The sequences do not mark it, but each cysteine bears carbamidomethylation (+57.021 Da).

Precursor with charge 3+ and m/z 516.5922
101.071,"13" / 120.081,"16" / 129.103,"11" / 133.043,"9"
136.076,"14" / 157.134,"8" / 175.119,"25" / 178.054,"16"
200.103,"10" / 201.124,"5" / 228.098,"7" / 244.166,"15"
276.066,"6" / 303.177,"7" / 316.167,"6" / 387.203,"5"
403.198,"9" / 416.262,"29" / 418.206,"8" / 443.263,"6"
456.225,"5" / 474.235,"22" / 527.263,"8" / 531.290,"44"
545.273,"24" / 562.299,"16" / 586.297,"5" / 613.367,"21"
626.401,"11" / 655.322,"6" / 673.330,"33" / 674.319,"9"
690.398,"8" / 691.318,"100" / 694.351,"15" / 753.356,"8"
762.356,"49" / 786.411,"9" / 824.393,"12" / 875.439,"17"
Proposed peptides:
* SPFAAAQLACDLQR (prob. 99%)
Molecular formula: C66H106N20O21S
Explained intensity: 71%
Bond coverage: 10 of 13
Neutral mass: 1546.755 Da
Residues whose order the peaks leave open: S1-A4
Fragment ions: 691.318: y5, 762.356: y6, 531.290: y4, 673.330: b7, 416.262: y3, 175.119: y1, 545.273: b6, 474.235: b5, 875.439: y7, 120.081: imm(F), 101.071: imm(Q), 200.103: internal AQ, 403.198: b4, 786.411: b8, 133.043: imm(C(cam)), 527.263: b6-H2O, 303.177: y2, 276.066: internal CD, 655.322: b7-H2O, 316.167: internal PFA, 586.297: internal PFAAAQ, 387.203: internal PFAA, 456.225: b5-H2O

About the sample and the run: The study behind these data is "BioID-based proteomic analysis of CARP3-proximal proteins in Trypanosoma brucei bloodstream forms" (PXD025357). Biological source: Trypanosoma brucei. The sample: material: cells; time: bloodstream form. Protein cleavage by trypsin. Note that the instrument was Q Exactive. Multiply charged fragments may be listed at their singly charged m/z, since the data were charge-deconvoluted.